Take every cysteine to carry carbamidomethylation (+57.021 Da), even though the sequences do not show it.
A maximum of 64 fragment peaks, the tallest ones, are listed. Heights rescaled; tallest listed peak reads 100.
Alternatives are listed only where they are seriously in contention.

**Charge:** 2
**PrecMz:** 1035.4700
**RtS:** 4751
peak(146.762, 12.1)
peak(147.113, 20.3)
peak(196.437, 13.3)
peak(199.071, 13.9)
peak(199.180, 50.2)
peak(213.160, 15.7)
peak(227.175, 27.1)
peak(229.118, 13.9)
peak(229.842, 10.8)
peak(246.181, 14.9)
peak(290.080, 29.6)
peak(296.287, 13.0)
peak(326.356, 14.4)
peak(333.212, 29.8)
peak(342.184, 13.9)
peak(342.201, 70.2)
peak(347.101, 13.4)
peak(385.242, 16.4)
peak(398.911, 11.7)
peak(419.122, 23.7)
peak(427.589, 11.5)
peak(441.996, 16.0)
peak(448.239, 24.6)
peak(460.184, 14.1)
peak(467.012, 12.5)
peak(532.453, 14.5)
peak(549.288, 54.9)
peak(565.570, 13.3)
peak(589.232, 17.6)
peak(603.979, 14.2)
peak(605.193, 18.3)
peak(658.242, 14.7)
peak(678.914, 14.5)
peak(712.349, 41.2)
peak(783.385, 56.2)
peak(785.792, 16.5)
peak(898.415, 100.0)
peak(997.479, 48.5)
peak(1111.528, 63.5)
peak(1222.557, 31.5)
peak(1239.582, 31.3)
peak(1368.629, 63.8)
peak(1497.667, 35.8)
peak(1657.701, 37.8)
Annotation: 147.113 y1 +K; 246.181 y2 +V; 333.212 y3 +S; 448.239 y4 +D; 549.288 y5 +T; 712.349 y6 +Y; 783.385 y7 +A; 898.415 y8 +D; 997.479 y9 +V; 1111.528 y10 +N; 1239.582 y11 +Q; 1368.629 y12 +E; 1497.667 y13 +E; 1657.701 y14 +C; 227.175 b2 +LL; 342.201 b3 +D; 1222.557 y11-NH3; 199.180 a2; 229.118 internal LD; 290.080 internal CE; 347.101 internal DAC; 419.122 internal CEE; 460.184 internal LDAC
Proposed peptides: {"LLDACEEQNVDAYTDSVK": 0.99}
Chemical formula: C86H136N22O35S | Monoisotopic mass: 2068.9259 Da | Precursor error: -0.2 ppm | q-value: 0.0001 | Source protein: N-ethylmaleimide-sensitive factor attachment protein, alpha b (NAPA, A0A671XTK1) | Protein positions: 248-265 | Observed mass: 2068.925 Da

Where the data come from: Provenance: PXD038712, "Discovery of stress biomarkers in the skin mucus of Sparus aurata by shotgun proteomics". Sample source (organism): Sparus aurata. The peptides result from digestion with trypsin. Instrument for these spectra: Q Exactive.